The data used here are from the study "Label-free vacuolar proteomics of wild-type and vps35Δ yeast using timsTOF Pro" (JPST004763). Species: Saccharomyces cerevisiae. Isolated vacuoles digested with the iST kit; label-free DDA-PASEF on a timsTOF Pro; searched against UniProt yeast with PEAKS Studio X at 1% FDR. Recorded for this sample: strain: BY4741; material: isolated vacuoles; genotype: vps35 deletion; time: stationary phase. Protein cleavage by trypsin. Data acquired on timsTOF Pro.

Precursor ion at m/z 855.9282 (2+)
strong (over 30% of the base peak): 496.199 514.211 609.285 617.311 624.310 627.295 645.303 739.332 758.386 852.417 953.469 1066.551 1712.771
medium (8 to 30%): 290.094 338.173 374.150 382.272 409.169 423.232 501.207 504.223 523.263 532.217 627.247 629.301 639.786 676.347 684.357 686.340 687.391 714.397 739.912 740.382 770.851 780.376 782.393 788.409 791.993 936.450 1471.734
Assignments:
423.232  y3
624.310  y5
739.332  y6
852.417  y7
953.469  y8
1066.551  y9
532.217  b5
645.303  b6
758.386  b7
936.450  y8-NH3
782.393  y14-H2O^2+
514.211  b5-H2O
627.295  b6-H2O
740.382  b7-H2O
504.223  a5
617.311  a6
290.094  internal SDS
Proposed sequence: ELSDSIITLDSNFTR (prob. 0.99)
Chemical formula: C73H119N19O28 | Calculated monoisotopic mass: 1709.8472 Da | Mass error: -3.1 ppm | Backbone bonds with an ion: 7 of 14 | Observed mass: 1709.842 Da